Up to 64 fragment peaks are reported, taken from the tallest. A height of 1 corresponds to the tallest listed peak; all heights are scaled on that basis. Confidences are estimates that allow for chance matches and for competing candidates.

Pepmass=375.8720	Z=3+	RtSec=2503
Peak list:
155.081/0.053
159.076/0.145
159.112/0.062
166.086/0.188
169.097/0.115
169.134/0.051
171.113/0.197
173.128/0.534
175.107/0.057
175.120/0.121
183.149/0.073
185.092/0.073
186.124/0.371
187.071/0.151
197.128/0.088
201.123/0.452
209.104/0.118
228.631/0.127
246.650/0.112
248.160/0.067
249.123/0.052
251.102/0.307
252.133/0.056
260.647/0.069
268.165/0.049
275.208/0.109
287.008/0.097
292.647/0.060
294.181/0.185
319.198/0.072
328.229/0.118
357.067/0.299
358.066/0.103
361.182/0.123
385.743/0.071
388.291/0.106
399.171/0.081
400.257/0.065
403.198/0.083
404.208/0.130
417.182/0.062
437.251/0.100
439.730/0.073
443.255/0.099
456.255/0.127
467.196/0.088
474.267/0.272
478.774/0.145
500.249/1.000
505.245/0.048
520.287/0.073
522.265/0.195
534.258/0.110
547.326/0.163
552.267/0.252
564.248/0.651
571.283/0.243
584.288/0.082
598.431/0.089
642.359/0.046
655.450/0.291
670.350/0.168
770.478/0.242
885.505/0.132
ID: RVEDAVHATK 98%
Mods: none
Molecular formula: C47H80N16O16
Error: +0.3 ppm
Cleavages seen: 5 of 9
Source protein: Chaperonin GroEL (groEL, O67943)
Stretches of unproven order: R1-D4, T9-K10
Fragment ions:
mz,ion
228.63,y4++
248.16,y2+
319.20,y3+
404.21,b7++
439.73,b8++
456.26,y4+
500.25,b4+
571.28,b5+
642.36,a6+
670.35,b6+

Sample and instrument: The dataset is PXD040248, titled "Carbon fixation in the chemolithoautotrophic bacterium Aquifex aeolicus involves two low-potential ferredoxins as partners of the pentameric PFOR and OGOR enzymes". The sample analysed here came from Aquifex aeolicus. Sample conditions: strain: VF5; material: cells; medium: SME mineral medium with thiosulfate under H2/CO2; time: late exponential phase; extract: total protein extract (5% SDS), S-Trap digestion. Proteins were cut into peptides with trypsin. Data were collected with HCD fragmentation on Q Exactive.